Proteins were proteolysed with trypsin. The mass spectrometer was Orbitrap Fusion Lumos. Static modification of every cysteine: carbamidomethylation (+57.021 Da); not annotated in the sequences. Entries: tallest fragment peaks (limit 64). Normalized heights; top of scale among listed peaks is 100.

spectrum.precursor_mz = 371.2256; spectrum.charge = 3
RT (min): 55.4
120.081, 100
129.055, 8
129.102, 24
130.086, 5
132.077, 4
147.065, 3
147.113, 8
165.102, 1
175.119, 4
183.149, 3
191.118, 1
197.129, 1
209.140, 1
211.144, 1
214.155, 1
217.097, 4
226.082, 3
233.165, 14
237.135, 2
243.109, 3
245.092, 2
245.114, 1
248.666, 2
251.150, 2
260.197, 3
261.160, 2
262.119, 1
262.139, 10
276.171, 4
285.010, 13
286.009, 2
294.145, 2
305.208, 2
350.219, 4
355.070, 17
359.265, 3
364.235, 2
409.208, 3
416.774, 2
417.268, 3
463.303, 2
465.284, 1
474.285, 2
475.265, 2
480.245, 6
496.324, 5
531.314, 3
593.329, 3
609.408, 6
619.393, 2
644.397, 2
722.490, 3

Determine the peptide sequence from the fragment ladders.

Precursor neutral mass is 1110.655 Da (m/z 371.2256, charge state 3+).

y series | from C-terminus | start H2O + H+ (19.018):
y1 147.113: +128.095 = K
y2 260.197: +113.084 = L/I
y3 359.265: +99.068 = V
y4 496.324: +137.059 = H
y5 609.408: +113.084 = L/I
y6 722.490: +113.082 = L/I
Spacing between the final y ion and MH+: 389.17 = an unassigned stretch

The steps fix <gap 389.17>LLHVLK, where a mass stands for residues that they leave open. Read L as L or I.

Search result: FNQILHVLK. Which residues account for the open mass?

- FNQ: calculated 389.170, observed 389.17
Total: 1110.655 Da calculated, 1110.655 Da from the precursor.

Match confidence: 99%
Peak labels:
| m/z | ion |
|---|---|
| 120.081 | immonium F |
| 129.102 | y1-H2O |
| 130.086 | y1-NH3 |
| 147.113 | y1 |
| 209.140 | int. HV-CO |
| 237.135 | int. HV |
| 243.109 | int. NQ |
| 245.092 | b2-NH3 |
| 248.666 | y4++ |
| 251.150 | int. LH |
| 260.197 | y2 |
| 262.119 | b2 |
| 305.208 | y5++ |
| 350.219 | int. LHV |
| 359.265 | y3 |
| 364.235 | int. ILH |
| 417.268 | y7-NH3++ |
| 463.303 | int. ILHV |
| 496.324 | y4 |
| 609.408 | y5 |
| 722.490 | y6 |